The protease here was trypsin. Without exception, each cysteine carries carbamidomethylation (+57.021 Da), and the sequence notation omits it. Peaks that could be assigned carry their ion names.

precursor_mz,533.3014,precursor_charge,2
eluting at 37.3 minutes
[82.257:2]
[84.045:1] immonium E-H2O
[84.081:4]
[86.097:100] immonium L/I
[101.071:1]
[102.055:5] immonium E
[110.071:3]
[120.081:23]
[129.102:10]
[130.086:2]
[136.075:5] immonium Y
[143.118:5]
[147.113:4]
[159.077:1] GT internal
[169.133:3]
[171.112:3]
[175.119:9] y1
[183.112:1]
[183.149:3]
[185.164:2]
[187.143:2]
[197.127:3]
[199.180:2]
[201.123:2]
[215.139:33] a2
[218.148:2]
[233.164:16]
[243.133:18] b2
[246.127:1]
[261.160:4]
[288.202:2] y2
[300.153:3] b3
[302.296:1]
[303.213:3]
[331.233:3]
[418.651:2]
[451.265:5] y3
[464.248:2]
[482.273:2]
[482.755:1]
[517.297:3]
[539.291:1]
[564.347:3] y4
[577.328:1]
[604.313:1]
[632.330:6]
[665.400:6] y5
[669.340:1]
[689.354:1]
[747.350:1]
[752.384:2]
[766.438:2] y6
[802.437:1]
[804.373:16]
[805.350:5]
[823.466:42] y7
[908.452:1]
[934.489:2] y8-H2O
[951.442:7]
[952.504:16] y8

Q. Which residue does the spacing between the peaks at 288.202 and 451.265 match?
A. gap=163.063; residue=tyrosine (Y); residue mass=163.063

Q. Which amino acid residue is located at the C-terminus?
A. R (arginine).

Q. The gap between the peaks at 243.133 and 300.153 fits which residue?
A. The step is 57.020; glycine (G) has residue mass 57.021 and matches it.

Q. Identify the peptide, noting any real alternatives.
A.
- IEGTTLYIR 99%

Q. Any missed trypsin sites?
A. None.

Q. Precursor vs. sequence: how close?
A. Calculation gives m/z 533.3006, hence an error of +1.5 ppm.

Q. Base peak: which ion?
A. m/z 86.097 represents immonium L/I, namely the immonium ion of leucine or isoleucine.

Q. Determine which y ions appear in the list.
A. y1, y2, y3, y4, y5, y6, y7 and y8.